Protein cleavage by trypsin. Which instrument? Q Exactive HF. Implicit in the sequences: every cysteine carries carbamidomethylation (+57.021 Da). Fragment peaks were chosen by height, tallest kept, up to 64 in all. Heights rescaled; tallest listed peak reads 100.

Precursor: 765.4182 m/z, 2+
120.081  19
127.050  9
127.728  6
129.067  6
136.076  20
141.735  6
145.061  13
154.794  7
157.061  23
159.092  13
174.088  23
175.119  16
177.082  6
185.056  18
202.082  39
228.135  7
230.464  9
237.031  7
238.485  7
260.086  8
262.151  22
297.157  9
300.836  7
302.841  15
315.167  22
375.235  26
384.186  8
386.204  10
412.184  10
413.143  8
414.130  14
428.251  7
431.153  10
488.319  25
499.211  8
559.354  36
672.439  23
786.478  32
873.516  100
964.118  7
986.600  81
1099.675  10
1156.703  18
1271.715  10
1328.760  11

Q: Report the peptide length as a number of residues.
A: The peptide is 15 residues long.

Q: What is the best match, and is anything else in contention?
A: NSGN[Deamidated]GLLSNLALLSR
Certainty: high

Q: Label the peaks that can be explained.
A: y1+ +R at 175.119, y2+ +S at 262.151, y3+ +L at 375.235, y4+ +L at 488.319, y5+ +A at 559.354, y6+ +L at 672.439, y7+ +N at 786.478, y8+ +S at 873.516, y9+ +L at 986.600, y10+ +L at 1099.675, y11+ +G at 1156.703, y12+ +N[Deamidated] at 1271.715, y13+ +G at 1328.760, b2+ +NS at 202.082, b5+ +GN[Deamidated]G at 431.153, y8-H2O++ at 428.251, b2-NH3+ at 185.056, b5-H2O+ at 413.143, b5-NH3+ at 414.130, a2+ at 174.088, int(SG-H2O) at 127.050, int(SG) at 145.061, int(NL) at 228.135, int(SGN[Deamidated]) at 260.086, int(LSN-H2O) at 297.157, int(LSN) at 315.167, int(SNLA) at 386.204

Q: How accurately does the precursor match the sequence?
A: The calculated m/z comes out at 765.4177, for an error of +0.6 ppm.

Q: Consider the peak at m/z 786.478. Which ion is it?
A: m/z 786.478, ion y7+, the last 7 residues (NLALLSR), charge 1+.

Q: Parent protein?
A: Calponin-homology (CH) domain-containing protein (PROFUN_01425, A0A2P6NT70, Planoprotostelium fungivorum), residues 112 to 126.